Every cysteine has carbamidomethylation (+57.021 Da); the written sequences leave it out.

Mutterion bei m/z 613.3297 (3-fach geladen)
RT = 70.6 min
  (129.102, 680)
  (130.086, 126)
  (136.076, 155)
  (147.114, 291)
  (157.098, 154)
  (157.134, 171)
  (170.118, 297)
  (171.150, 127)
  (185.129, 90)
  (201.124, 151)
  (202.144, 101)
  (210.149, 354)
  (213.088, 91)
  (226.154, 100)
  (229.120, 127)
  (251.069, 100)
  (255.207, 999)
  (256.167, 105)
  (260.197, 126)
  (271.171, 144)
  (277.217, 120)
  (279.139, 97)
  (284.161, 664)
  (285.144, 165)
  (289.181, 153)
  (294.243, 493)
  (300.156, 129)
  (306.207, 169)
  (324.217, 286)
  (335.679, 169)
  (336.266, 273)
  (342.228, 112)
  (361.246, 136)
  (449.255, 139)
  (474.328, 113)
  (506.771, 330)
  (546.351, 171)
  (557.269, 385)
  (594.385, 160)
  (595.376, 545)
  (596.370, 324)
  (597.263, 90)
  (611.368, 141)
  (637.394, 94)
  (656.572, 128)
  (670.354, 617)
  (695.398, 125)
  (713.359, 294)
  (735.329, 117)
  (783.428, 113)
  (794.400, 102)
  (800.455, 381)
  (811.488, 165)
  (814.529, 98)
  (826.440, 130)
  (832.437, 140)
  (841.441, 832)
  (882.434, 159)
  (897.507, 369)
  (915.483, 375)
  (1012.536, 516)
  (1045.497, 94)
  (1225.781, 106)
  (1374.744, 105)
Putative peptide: [+43.0058]-LPSRSELPDYYLTIK (confident, 99%)
Molecular formula: C84H132N20O26; Monoisotopic mass: 1836.9622 Da; Share of listed intensity explained: 41%; Source protein: Protein polybromo-1 (PBRM1, Q86U86); Protein's organism: Homo sapiens; Neutral mass: 1836.967 Da; Order not shown by the fragments: P2-E6
Assignments: y1 (147.114) | y2 (260.197) | y3 (361.246) | y4 (474.328) | y5 (637.394) | y6 (800.455) | y7 (915.483) | y8 (1012.536) | y8(2+) (506.771) | y14(2+) (841.441) | b1 (157.098) | b6 (713.359) | b7 (826.440) | y1-17 (130.086) | y6-17 (783.428) | y14-18(2+) (832.437) | a1 (129.102) | a2 (226.154) | internal PSRSE (557.269) | internal PSRSEL (670.354) | immonium Y (136.076)

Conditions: The origin of the sample is Homo sapiens. Enzymatic digestion was performed using trypsin. Fragmentation: HCD.